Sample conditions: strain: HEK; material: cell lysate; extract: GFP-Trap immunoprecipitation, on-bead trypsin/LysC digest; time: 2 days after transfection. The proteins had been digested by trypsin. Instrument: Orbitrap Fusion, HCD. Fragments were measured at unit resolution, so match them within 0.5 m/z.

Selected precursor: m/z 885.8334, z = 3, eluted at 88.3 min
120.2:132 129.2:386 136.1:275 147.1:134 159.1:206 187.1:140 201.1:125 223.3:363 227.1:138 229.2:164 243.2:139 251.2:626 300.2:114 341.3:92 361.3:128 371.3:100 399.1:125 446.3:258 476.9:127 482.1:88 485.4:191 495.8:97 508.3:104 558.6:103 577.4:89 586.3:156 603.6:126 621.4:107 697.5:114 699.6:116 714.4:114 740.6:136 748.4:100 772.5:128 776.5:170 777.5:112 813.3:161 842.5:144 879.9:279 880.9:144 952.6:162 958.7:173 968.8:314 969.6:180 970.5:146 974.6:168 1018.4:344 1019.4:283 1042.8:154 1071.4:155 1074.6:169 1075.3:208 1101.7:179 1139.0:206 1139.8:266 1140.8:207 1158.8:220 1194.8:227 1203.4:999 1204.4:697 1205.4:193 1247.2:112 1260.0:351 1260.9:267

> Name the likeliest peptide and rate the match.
{"HLQELVGQETLPRDSPDLLLLLR": "confident"}

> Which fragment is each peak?
201.1: y3++
740.6: y6
952.6: y8
476.9: y8++
968.8: y17++
1018.4: y18++
1074.6: y19++
1139.0: y20++
1203.4: y21++
1260.0: y22++
251.2: b2
508.3: b4
621.4: b5
958.7: b17++
223.3: a2
879.9: parent-H2O+++

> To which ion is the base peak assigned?
The ion y21++ gives the peak at m/z 1203.4; it corresponds to the last 21 residues (QELVGQETLPRDSPDLLLLLR), charge 2+.